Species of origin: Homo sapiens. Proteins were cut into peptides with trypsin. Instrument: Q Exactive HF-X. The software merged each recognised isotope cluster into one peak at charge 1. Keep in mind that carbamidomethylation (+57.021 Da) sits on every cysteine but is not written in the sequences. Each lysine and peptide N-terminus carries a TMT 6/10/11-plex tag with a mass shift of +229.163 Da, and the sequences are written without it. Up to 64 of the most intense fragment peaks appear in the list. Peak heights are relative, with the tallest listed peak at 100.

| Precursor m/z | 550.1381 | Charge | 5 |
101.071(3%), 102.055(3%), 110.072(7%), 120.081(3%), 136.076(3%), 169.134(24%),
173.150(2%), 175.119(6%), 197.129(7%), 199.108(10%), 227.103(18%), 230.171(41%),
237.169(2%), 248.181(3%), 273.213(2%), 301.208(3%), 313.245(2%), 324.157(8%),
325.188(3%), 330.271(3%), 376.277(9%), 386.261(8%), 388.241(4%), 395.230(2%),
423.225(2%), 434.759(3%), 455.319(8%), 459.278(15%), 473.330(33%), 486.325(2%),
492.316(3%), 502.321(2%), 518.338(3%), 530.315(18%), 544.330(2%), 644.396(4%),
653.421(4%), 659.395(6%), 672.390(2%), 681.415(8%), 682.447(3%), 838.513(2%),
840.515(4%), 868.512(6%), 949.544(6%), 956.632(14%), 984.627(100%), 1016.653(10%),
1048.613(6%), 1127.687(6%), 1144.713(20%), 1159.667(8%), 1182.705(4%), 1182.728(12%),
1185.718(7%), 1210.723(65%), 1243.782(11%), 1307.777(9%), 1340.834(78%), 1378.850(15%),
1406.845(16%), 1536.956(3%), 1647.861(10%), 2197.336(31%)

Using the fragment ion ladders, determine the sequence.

Neutral precursor mass: 2745.654 Da, from m/z 550.1381 at charge 5+.

Series: y; read from: C-terminus; start: water plus a proton (19.018):
y1 376.277: +357.259 = K(+229.16)
y2 473.330: +97.053 = P
y 659.395: +186.065 = perhaps W, or A + D, or E + G (order unknown)
y 1016.653: +357.258 = K(+229.16)
y 1144.713: +128.060 = Q
y 1243.782: +99.069 = V
y 1340.834: +97.052 = P
y 1536.956: +196.122 = perhaps P + V (order unknown)
MH+ - last y ion: 1209.71 = residues left unassigned

The b series goes from the N-terminus, and its starting value is a proton (1.007):
b1 301.208: +300.201 = A with the terminal +229.16
b2 388.241: +87.033 = S
b3 459.278: +71.037 = A
b4 530.315: +71.037 = A
b6 984.627: +454.312 = perhaps K(+229.16) + P (order unknown)
b8 1210.723: +226.096 = perhaps E + P (order unknown)
b9 1307.777: +97.054 = P
b10 1406.845: +99.068 = V

Reading, N- to C-terminus: ASAA[454.312][226.096]PVPVQK[186.065]PK (unresolved stretches are given as masses).

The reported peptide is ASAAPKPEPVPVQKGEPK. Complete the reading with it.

PK[TMT6plex] weighs 454.311, for the gap of 454.312.
PE weighs 226.095, for the gap of 226.096.
GE weighs 186.064, for the gap of 186.065.
The whole peptide comes to 2745.656 Da, against 2745.654 measured.

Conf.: 0.99
What each peak is:
m/z 101.071: imm. Q
m/z 102.055: imm. E
m/z 169.134: int PV-CO
m/z 197.129: int PV
m/z 199.108: int PE-CO
m/z 227.103: int PE
m/z 230.171: tag ion
m/z 237.169: y2^2
m/z 273.213: a1
m/z 301.208: b1
m/z 324.157: int PEP
m/z 325.188: int PVQ
m/z 376.277: y1
m/z 388.241: b2
m/z 423.225: int PEPV
m/z 455.319: y2-H2O
m/z 459.278: b3
m/z 473.330: y2
m/z 486.325: int QK
m/z 502.321: a4
m/z 530.315: b4
m/z 544.330: int KGE
m/z 659.395: y4
m/z 672.390: int QKGE
m/z 681.415: int PKPE
m/z 682.447: int PVQK
m/z 868.512: int PVQKGE
m/z 956.632: a6
m/z 984.627: b6
m/z 1016.653: y5
m/z 1127.687: y6-NH3
m/z 1144.713: y6
m/z 1182.728: a8
m/z 1210.723: b8
m/z 1243.782: y7
m/z 1307.777: b9
m/z 1340.834: y8
m/z 1378.850: a10
m/z 1406.845: b10
m/z 1536.956: y10